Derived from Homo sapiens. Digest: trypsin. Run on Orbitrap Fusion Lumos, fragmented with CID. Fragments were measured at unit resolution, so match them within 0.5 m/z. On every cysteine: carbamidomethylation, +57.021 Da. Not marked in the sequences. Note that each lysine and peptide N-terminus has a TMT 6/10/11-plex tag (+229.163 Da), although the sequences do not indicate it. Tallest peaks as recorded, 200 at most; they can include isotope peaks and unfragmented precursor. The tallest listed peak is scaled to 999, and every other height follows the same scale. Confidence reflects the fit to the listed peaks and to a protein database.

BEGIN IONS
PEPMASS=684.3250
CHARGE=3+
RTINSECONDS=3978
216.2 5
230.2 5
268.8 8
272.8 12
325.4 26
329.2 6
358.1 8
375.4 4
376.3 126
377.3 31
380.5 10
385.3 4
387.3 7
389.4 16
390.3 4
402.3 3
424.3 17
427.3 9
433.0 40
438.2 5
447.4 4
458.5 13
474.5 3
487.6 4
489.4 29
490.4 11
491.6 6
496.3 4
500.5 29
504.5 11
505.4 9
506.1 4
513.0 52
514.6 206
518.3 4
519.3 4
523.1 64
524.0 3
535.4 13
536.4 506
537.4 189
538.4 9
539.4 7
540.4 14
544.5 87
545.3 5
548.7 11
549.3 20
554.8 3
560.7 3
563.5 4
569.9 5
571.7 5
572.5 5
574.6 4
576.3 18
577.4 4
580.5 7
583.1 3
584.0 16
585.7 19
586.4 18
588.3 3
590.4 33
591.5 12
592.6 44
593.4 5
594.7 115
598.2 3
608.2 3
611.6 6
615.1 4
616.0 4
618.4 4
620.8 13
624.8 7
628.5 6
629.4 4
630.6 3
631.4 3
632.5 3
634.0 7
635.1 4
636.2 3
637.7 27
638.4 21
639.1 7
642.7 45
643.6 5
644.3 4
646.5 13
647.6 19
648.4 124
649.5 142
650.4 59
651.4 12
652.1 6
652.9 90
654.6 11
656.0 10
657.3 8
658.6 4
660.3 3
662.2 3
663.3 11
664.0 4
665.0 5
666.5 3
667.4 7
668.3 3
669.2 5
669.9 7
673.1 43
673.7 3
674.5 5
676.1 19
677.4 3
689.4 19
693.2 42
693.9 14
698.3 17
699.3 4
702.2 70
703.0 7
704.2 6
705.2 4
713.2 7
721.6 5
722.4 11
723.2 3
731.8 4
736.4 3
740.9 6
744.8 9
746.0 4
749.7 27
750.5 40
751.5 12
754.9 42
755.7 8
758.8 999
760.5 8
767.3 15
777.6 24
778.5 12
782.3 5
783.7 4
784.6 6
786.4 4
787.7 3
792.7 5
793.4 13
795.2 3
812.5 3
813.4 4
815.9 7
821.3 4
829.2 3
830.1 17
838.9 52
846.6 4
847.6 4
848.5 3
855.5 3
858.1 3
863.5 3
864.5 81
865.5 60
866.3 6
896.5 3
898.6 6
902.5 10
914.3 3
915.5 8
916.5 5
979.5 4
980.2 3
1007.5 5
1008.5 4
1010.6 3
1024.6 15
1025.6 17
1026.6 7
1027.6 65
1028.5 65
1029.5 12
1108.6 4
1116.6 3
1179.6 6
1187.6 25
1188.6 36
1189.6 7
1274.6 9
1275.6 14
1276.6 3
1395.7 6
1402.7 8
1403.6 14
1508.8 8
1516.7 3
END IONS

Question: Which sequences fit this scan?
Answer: CVTCNYCSQLCK (prob. 99%)

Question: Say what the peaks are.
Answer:
y1+: 376.3
y2+: 536.4
y3+: 649.5
y3++: 325.4
y4+: 777.6
y5+: 864.5
y6++: 513.0
b2+: 489.4
b3+: 590.4
b4+: 750.5
b6+: 1027.6
b6++: 514.6
b8++: 637.7
b10++: 758.8
y7++ or b7++: 594.7
y1+ 13C: 377.3
b2+ 13C: 490.4
y2+ 13C: 537.4
b3+ 13C: 591.5
y3+ 13C: 650.4
b4+ 13C: 751.5
y4+ 13C: 778.5

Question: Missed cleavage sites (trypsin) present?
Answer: Zero missed sites.

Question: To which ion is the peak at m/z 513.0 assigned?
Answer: The peak at m/z 513.0 is the ion y6++, which here means the last 6 residues (CSQLCK), charge 2+.

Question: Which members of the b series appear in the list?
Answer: b2, b3, b4, b6, b8 and b10.